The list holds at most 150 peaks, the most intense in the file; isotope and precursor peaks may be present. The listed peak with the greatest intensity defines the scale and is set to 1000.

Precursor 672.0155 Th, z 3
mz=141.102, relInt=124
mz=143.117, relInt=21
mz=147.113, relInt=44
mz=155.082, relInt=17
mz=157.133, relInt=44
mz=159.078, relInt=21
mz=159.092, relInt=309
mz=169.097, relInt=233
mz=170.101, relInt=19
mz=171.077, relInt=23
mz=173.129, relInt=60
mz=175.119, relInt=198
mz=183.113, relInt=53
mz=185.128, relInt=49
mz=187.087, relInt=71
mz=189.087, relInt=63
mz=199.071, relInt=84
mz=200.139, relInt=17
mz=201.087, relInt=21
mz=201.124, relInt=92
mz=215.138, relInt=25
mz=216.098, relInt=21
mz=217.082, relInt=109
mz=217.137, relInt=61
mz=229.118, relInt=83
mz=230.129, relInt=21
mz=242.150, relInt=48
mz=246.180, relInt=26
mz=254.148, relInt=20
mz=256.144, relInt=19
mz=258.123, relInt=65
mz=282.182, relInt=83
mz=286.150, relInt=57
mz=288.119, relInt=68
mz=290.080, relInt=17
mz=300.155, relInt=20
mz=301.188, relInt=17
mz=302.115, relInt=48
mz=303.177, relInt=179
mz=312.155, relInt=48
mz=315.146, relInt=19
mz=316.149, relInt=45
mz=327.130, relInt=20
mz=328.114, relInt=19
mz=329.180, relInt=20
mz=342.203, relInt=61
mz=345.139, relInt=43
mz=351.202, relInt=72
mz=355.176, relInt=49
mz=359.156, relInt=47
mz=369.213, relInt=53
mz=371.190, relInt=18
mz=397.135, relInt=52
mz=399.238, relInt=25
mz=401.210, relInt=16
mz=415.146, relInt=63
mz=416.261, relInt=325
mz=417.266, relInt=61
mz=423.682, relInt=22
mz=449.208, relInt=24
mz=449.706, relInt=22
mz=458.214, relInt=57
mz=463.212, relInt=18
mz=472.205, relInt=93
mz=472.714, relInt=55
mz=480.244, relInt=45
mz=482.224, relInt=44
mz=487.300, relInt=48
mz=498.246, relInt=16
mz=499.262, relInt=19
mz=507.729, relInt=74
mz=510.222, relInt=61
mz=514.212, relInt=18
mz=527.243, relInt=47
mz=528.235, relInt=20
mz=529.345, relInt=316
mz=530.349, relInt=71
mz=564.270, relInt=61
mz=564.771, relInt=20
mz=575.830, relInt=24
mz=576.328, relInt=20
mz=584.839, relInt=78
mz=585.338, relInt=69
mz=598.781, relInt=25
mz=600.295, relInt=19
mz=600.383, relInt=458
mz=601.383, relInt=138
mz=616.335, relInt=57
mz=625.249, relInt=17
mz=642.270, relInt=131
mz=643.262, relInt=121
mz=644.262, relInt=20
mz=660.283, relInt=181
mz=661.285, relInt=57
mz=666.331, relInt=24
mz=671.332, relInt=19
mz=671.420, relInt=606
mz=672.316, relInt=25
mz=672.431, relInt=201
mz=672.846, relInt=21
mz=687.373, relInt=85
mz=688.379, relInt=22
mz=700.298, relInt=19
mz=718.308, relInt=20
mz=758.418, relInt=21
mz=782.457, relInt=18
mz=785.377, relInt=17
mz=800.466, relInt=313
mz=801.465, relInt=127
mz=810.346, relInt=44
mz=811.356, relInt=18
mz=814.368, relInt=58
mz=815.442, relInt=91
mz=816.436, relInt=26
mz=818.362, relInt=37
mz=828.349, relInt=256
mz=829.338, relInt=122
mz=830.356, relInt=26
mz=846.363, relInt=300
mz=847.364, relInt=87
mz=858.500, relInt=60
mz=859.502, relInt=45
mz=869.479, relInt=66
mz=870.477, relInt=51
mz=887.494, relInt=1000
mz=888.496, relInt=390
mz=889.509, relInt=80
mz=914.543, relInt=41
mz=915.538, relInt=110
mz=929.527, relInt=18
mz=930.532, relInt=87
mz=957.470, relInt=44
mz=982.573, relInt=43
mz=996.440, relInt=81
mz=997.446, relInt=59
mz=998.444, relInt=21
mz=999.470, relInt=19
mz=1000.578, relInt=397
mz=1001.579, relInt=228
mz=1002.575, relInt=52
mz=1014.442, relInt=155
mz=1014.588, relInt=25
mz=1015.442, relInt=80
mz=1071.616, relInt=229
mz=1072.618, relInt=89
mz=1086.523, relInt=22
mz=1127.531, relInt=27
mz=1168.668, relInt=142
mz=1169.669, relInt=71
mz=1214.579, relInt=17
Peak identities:
y1: 175.119
y2: 303.177
y3: 416.261
y4: 529.345
y5: 600.383
y7: 800.466
y8: 887.494
y9: 1000.578
y10: 1071.616
y11: 1168.668
y11++: 584.839
b2: 216.098
b3: 345.139
b6: 660.283
b7: 846.363
b10: 1127.531
b11: 1214.579
y2-NH3: 286.150
y3-NH3: 399.238
y7-H2O: 782.457
y8-H2O: 869.479
y9-H2O: 982.573
y11-H2O++: 575.830
b2-NH3: 199.071
b3-H2O: 327.130
b3-NH3: 328.114
b4-NH3: 415.146
b5-H2O: 527.243
b5-NH3: 528.235
b6-H2O: 642.270
b6-NH3: 643.262
b7-H2O: 828.349
b7-NH3: 829.338
b9-H2O: 996.440
a7: 818.362
prec-NH3+++: 666.331
internal PA-CO: 141.102
internal AL-CO: 157.133
internal PA: 169.097
internal SL-CO: 173.129
internal SL-H2O: 183.113
internal AL: 185.128
internal SE-CO: 189.087
internal EA: 201.087
internal SL: 201.124
internal SE: 217.082
internal LD: 229.118
internal LQ: 242.150
internal PAL: 282.182
internal SEA: 288.119
internal DW: 302.115
internal SLD: 316.149
internal WPA: 355.176
internal SEAA: 359.156
internal PALS: 369.213
immonium W: 159.092
internal PA isotope: 170.101
y3 isotope: 417.266
y4 isotope: 530.349
y11-H2O++ isotope: 576.328
y11++ isotope: 585.338
y5 isotope: 601.383
b6-NH3 isotope: 644.262
b6 isotope: 661.285
y7 isotope: 801.465
b7 isotope: 847.364
y8-H2O isotope: 870.477
y8 isotope: 888.496
b9-H2O isotope: 997.446
b9-H2O 2nd isotope: 998.444
y9 isotope: 1001.579
y9 2nd isotope: 1002.575
y10 isotope: 1072.618
y11 isotope: 1169.669
Candidate: QSESLDWPALSEAALLQR [99%]
Mods: none
Formula: C88H140N24O30
Calculated mass: 2013.0167 Da
Share of listed intensity explained: 70%
Bonds covered: 13 of 17
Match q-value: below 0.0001
Species: Paracoccus denitrificans
Order not fixed by the main ion series: Q1-S2, S4-D6, E12-A13

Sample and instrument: The specimen is from Paracoccus denitrificans SD1. Sample conditions: material: cells. Protease for the digest: trypsin. Fragmentation: HCD; instrument: Orbitrap Exploris 480.